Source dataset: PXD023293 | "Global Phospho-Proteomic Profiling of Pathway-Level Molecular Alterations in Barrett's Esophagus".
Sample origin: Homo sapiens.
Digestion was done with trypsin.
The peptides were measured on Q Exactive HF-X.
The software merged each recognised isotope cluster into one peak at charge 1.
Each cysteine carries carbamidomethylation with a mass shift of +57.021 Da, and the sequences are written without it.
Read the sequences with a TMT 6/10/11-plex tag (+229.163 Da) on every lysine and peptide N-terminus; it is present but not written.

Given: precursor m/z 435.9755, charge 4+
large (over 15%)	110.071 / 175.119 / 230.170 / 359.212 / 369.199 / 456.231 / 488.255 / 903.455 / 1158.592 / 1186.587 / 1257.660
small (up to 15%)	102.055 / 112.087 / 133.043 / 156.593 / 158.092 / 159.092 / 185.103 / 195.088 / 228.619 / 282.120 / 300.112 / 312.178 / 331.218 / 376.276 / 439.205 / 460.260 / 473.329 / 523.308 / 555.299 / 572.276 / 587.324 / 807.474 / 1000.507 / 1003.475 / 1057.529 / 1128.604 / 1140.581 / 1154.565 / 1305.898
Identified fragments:
102.055	imm E
110.071	imm H
112.087	imm R-NH3
133.043	imm C(cam)
156.593	y2++
158.092	y1-NH3+
159.092	imm W
175.119	y1+
185.103	y3++
195.088	int GH
228.619	y4++
230.170	cleaved tag
282.120	int SGH
312.178	y2+
331.218	a1+
359.212	b1+
369.199	y3+
439.205	y4-NH3+
456.231	y4+
460.260	a2+
488.255	b2+
555.299	y5+
587.324	b3+
903.455	b5+
1000.507	b6+
1154.565	y9+
1158.592	a7+
1186.587	b7+
Peptide candidates:
1) EEVCRPWVSGHR (0.99)
PTMs: only the fixed ones | Molecular formula: C72[13C]4H118N23[15N]O21S | Calculated monoisotopic mass: 1739.8729 Da | Share of listed intensity explained: 82% | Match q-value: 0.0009 | Source protein: Coagulation factor XIII A chain (F13A1, P00488) | Peptide ends: one end was not made by the enzyme | Order not shown by the fragments: C4-R5